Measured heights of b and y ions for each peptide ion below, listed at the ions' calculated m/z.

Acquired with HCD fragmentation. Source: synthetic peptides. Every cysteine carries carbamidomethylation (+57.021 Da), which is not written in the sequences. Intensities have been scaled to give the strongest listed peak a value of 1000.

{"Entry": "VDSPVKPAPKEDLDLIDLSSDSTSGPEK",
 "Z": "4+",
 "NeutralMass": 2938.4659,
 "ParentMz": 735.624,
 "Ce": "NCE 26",
 "peakList": [[147.113,43,"y1"],[187.108,29,"y3++"],[215.103,88,"b2"],[302.135,40,"b3"],[373.208,64,"y3"],[399.187,21,"b4"],[430.230,148,"y4"],[454.204,28,"y9++"],[497.720,52,"y10++"],[497.928,16,"b14+++"],[498.256,74,"b5"],[517.262,142,"y5"],[535.622,29,"b15+++"],[554.262,29,"y11++"],[573.317,36,"b16+++"],[574.819,10,"b11++"],[611.660,69,"b17+++"],[611.775,12,"y12++"],[618.309,114,"y6"],[626.351,45,"b6"],[632.333,24,"b12++"],[649.354,15,"b18+++"],[668.317,11,"y13++"],[678.365,110,"b19+++"],[688.875,29,"b13++"],[705.341,226,"y7"],[746.388,349,"b14++"],[794.441,160,"b8"],[802.930,596,"b15++"],[820.368,293,"y8"],[859.472,207,"b16++"],[907.400,452,"y9"],[916.986,1000,"b17++"],[973.528,130,"b18++"],[994.432,462,"y10"],[1017.044,32,"b19++"],[1107.516,53,"y11"],[1118.073,17,"b21++"],[1222.543,105,"y12"],[1263.658,9,"b12"]]}

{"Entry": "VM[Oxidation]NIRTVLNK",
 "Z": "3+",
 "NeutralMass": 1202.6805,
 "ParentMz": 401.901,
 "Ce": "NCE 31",
 "peakList": [[147.113,702,"y1"],[247.111,244,"b2"],[261.156,738,"y2"],[315.673,33,"b5++"],[361.154,30,"b3"],[365.732,113,"y6++"],[366.197,170,"b6++"],[374.240,279,"y3"],[415.731,23,"b7++"],[422.274,142,"y7++"],[473.308,35,"y4"],[479.296,850,"y8++"],[552.813,1000,"y9++"],[574.356,106,"y5"],[630.339,35,"b5"],[730.457,145,"y6"],[731.387,463,"b6"],[830.455,120,"b7"],[843.541,39,"y7"]]}

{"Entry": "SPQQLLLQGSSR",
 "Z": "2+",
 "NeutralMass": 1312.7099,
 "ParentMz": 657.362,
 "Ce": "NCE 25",
 "peakList": [[175.119,41,"y1"],[185.092,170,"b2"],[262.151,87,"y2"],[313.151,108,"b3"],[324.177,8,"y6++"],[349.183,85,"y3"],[380.719,7,"y7++"],[406.204,593,"y4"],[437.261,13,"y8++"],[441.209,402,"b4"],[501.291,19,"y9++"],[534.263,679,"y5"],[554.293,528,"b5"],[565.320,253,"y10++"],[613.846,612,"y11++"],[647.347,995,"y6"],[667.377,389,"b6"],[760.431,1000,"y7"],[780.461,169,"b7"],[873.515,623,"y8"],[908.520,135,"b8"],[965.541,32,"b9"],[1001.574,490,"y9"],[1052.573,25,"b10"],[1129.632,213,"y10"],[1139.605,12,"b11"]]}

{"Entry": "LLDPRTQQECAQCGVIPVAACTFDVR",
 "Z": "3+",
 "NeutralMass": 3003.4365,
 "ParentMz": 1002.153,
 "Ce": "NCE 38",
 "peakList": [[175.119,186,"y1"],[227.175,104,"b2"],[274.187,1000,"y2"],[342.202,84,"b3"],[389.214,34,"y3"],[399.184,26,"y6++"],[476.764,9,"b8++"],[536.283,28,"y4"],[541.285,22,"b9++"],[568.282,35,"y10++"],[595.356,12,"b5"],[621.301,27,"b10++"],[637.330,48,"y5"],[656.819,16,"b11++"],[696.404,11,"b6"],[720.849,10,"b12++"],[797.361,57,"y6"],[824.462,22,"b7"],[868.398,105,"y7"],[939.435,240,"y8"],[952.521,36,"b8"],[1038.504,69,"y9"],[1081.564,58,"b9"],[1135.556,841,"y10"],[1241.594,35,"b10"],[1248.641,127,"y11"],[1312.631,34,"b11"],[1347.709,16,"y12"],[1389.641,13,"y24++"],[1404.730,51,"y13"],[1440.690,32,"b12"],[1564.761,21,"y14"],[1756.811,9,"b15"]]}

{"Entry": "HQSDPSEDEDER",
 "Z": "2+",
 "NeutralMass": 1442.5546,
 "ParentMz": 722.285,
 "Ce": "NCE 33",
 "peakList": [[175.119,81,"y1"],[266.125,577,"b2"],[304.162,550,"y2"],[353.157,38,"b3"],[419.188,47,"y3"],[468.184,371,"b4"],[488.696,47,"y8++"],[548.231,97,"y4"],[663.258,65,"y5"],[792.301,29,"y6"],[879.333,48,"y7"],[896.338,30,"b8"],[976.385,1000,"y8"],[1025.381,27,"b9"],[1091.412,101,"y9"],[1140.408,99,"b10"],[1178.444,519,"y10"],[1306.503,123,"y11"]]}

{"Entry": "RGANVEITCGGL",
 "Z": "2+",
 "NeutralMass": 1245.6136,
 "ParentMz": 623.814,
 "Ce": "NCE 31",
 "peakList": [[132.102,452,"y1"],[189.123,309,"y2"],[406.175,247,"y4"],[421.230,215,"b8++"],[627.321,1000,"b6"],[740.405,874,"b7"],[841.453,692,"b8"],[1001.483,499,"b9"],[1115.526,432,"b11"]]}

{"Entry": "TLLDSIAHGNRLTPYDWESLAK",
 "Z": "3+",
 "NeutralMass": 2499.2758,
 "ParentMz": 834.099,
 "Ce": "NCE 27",
 "peakList": [[147.113,447,"y1"],[215.139,806,"b2"],[418.266,214,"y4"],[443.250,178,"b4"],[547.309,236,"y5"],[733.388,358,"y6"],[825.418,851,"y14++"],[884.455,402,"b16++"],[893.947,607,"y15++"],[929.466,600,"y16++"],[977.495,183,"b17++"],[1029.524,510,"y18++"],[1087.037,1000,"y19++"],[1108.531,306,"y9"],[1143.579,938,"y20++"]]}

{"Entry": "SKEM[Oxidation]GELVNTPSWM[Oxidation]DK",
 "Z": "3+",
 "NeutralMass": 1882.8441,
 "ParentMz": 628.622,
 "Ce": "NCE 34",
 "peakList": [[147.113,212,"y1"],[216.134,144,"b2"],[262.140,126,"y2"],[339.642,64,"b6++"],[345.177,148,"b3"],[390.173,442,"y6++"],[396.184,33,"b7++"],[409.175,218,"y3"],[440.697,65,"y7++"],[492.212,63,"b4"],[549.234,42,"b5"],[553.263,46,"b10++"],[595.254,210,"y4"],[678.276,327,"b6"],[682.286,359,"y5"],[779.339,1000,"y6"],[791.360,652,"b7"],[880.387,99,"y7"],[890.429,274,"b8"],[994.430,154,"y8"],[1004.472,106,"b9"]]}